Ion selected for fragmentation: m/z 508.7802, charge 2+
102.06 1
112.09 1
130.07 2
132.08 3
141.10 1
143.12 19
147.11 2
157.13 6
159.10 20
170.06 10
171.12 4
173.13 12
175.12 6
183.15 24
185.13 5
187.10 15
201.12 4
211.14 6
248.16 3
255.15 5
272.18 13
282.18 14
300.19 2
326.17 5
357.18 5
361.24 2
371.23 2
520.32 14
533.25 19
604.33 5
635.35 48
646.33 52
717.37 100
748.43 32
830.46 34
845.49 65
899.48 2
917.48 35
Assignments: y7 at 717.37; y6 at 646.33; y9 at 917.48; y8 at 830.46; y5 at 533.25; b3-H2O at 282.18; int SI-CO at 173.13; y1 at 175.12; int IA-CO at 157.13; int IA at 185.13; int SI at 201.12; b3 at 300.19; b4 at 371.23; imm. R-NH3 at 112.09
Possible identities:
- VSIAIN[Ammonia-loss]GFGR (prob. 70%)

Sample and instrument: The digest was prepared with trypsin.